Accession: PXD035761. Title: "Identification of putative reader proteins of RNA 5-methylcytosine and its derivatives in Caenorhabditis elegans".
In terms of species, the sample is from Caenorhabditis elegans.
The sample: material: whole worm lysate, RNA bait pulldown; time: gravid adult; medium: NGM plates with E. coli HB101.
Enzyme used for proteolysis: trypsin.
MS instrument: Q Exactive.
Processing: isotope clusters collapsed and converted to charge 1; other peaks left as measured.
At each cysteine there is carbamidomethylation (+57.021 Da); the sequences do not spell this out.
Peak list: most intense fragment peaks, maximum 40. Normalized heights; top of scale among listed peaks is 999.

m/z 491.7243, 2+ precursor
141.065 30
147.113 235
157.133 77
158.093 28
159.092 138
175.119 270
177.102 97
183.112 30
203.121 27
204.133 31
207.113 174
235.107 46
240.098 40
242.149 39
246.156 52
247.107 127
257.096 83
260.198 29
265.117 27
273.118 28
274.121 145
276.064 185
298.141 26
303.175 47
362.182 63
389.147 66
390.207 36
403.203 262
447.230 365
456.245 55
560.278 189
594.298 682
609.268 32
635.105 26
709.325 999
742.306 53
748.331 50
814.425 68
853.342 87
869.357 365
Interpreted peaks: 158.09 is y1-NH3, 175.12 is y1, 273.12 is internal GSAG, 274.12 is b2, 276.06 is internal CD, 303.18 is y3, 389.15 is b3, 390.21 is y4, 447.23 is y5, 594.30 is y6, 709.33 is y7, 869.36 is y8
Peptide: LCDFGSAGR
Match probability: 98%
Formula: C40H63N13O14S | Calculated monoisotopic mass: 981.4338 Da | Share of listed intensity explained: 59% | Bond coverage: 7 of 8 | Protein: Serine/threonine-protein kinase PRP4 homolog (prpf-4, Q19727) | Protein positions: 599-607